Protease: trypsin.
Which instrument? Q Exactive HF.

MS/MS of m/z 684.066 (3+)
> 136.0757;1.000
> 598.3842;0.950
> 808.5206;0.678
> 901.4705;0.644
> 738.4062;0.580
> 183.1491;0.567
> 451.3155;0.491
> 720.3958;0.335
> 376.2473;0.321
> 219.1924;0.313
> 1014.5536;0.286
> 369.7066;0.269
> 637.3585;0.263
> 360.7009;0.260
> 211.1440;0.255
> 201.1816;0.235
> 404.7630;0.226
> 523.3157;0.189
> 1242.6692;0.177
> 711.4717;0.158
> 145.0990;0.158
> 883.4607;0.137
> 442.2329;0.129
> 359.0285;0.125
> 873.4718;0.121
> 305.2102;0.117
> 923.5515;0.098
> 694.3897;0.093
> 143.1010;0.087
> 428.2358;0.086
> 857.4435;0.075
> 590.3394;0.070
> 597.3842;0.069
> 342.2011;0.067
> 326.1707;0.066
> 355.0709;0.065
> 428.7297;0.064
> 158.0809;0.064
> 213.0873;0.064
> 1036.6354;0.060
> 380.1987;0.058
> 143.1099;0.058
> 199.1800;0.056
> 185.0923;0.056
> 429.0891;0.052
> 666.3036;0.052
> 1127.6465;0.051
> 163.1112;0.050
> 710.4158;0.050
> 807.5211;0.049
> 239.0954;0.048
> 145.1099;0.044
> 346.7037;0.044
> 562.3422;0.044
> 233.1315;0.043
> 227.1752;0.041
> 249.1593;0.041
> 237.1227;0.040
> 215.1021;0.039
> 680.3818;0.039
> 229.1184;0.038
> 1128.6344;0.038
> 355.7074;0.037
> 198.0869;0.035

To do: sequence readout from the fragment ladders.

Precursor m/z 684.066 at 3+ works out to 2049.176 Da neutral mass.

Reading from the C-terminal end, the y series starts at water plus a proton (19.018):
y1 451.3155: +432.2977 = K(+304.21)
y2 598.3842: +147.0687 = F
y3 711.4717: +113.0875 = L/I
y4 808.5206: +97.0489 = P
y5 923.5515: +115.0309 = D
y6 1036.6354: +113.0839 = L/I
Step from the last y ion to MH+: 1013.55 = a gap of unknown composition

The b ions, taken from the N-terminus, build up from a proton (1.007):
b1 376.2473: +375.2400 = A with the terminal +304.21
b2 523.3157: +147.0684 = F
b3 637.3585: +114.0428 = N
b4 738.4062: +101.0477 = T
b5 901.4705: +163.0643 = Y
b6 1014.5536: +113.0831 = L/I
b7 1127.6465: +113.0929 = L/I
b8 1242.6692: +115.0227 = D

The assignment is [+304.2054]-AFNTYILDPIFK[+304.2054], and calculation gives its mass as 2049.176 Da. The mass differences alone cannot distinguish L from I.

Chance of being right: 99%
Assignments: 136.0757 -> immonium Y; 183.1491 -> internal PI-28; 185.0923 -> internal DP-28; 199.1800 -> internal IL-28; 211.1440 -> internal PI; 213.0873 -> internal DP; 227.1752 -> internal IL; 229.1184 -> internal LD; 305.2102 -> whole tag; 326.1707 -> internal LDP; 342.2011 -> internal ILD; 376.2473 -> b(1); 404.7630 -> y(4)(2+); 451.3155 -> y(1); 523.3157 -> b(2); 598.3842 -> y(2); 637.3585 -> b(3); 710.4158 -> a(4); 711.4717 -> y(3); 720.3958 -> b(4)-18; 738.4062 -> b(4); 808.5206 -> y(4); 873.4718 -> a(5); 883.4607 -> b(5)-18; 901.4705 -> b(5); 923.5515 -> y(5); 1014.5536 -> b(6); 1036.6354 -> y(6); 1127.6465 -> b(7); 1242.6692 -> b(8)